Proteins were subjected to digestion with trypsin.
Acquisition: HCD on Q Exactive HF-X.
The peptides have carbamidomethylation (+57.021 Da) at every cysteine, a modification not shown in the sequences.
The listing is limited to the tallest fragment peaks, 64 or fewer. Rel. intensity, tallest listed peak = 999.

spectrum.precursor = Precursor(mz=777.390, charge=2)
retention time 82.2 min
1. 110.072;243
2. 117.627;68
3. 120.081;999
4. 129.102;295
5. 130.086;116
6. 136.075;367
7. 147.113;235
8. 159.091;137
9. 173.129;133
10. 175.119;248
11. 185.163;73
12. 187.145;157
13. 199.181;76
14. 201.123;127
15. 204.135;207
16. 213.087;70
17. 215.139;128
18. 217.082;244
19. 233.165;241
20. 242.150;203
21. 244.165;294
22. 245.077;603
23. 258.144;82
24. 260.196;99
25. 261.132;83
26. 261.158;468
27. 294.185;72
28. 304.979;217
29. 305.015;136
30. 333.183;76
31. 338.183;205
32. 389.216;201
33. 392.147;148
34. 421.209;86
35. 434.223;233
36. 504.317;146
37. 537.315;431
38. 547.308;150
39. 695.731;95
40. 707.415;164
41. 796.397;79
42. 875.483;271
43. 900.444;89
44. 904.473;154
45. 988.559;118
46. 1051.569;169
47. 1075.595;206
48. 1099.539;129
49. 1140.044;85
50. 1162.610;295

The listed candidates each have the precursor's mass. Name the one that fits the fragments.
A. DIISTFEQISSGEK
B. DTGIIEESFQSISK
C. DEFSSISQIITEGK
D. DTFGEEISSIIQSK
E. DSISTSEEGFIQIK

The peptide is DEFSSISQIITEGK (C).

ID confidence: very high
Assignments: y(1) +K (147.113) | y(2) +G (204.135) | y(3) +E (333.183) | y(4) +T (434.223) | y(5) +I (547.308) | y(8) +SQI (875.483) | y(9) +I (988.559) | y(10) +S (1075.595) | y(11) +S (1162.610) | b(2) +DE (245.077) | b(3) +F (392.147) | y(1)-18 (129.102) | y(1)-17 (130.086) | a(2) (217.082) | Imm-F (120.081)